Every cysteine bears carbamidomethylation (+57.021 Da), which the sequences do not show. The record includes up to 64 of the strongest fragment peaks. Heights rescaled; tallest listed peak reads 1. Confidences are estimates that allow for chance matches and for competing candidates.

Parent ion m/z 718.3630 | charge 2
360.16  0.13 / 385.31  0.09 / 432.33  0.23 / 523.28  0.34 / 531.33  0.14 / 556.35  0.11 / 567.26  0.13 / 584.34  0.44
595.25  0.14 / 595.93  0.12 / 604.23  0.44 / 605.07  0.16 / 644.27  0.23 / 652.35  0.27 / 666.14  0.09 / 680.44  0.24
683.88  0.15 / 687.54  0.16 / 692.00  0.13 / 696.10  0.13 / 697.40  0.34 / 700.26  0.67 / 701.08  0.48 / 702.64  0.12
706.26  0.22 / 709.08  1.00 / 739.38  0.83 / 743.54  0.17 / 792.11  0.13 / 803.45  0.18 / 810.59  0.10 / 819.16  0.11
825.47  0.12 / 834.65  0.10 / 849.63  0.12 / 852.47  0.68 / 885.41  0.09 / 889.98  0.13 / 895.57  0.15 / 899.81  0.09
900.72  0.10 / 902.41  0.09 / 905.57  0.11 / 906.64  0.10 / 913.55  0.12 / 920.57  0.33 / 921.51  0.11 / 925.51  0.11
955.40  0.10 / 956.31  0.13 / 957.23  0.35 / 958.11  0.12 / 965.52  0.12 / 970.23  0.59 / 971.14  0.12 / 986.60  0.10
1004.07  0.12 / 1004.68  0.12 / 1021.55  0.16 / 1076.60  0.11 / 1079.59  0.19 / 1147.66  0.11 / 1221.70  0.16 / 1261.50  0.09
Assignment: DIQNLLSEYANR - near certain
Modified residues: none | Chemical formula: C61H98N18O22 | Monoisotopic mass: 1434.7103 Da | Error: +0.8 ppm | Cleavages seen: 9 of 11 | Neutral mass: 1434.711 Da | Order not fixed by the main ion series: D1-I2, N11-R12
Fragment ions: 360.16 y3+ +ANR; 523.28 y4+ +Y; 652.35 y5+ +E; 739.38 y6+ +S; 852.47 y7+ +L; 965.52 y8+ +L; 1079.59 y9+ +N; 604.23 y10++ +Q; 584.34 b5+; 697.40 b6+ +L; 913.55 b8+ +SE; 1076.60 b9+ +Y; 1147.66 b10+ +A; 567.26 b5-NH3+; 680.44 b6-NH3+; 895.57 b8-H2O+; 556.35 a5+; 709.08 precursor-H2O++

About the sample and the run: The material is from Staphylococcus aureus subsp. aureus str. Newman. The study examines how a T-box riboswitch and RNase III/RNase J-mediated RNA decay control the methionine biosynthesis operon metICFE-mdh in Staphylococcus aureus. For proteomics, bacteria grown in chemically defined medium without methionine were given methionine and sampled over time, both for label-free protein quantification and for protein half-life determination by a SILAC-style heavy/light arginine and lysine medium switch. Sample details: strain: Newman; material: cells; medium: chemically defined medium without methionine; treatment: methionine addition after methionine deprivation; dose: 10 mM methionine; time: 240 min after methionine addition; method: Orbitrap Elite, label-free. The proteins underwent trypsin digestion. Peptide fragmentation: CID. Fragments were measured at unit resolution, so match them within 0.5 m/z.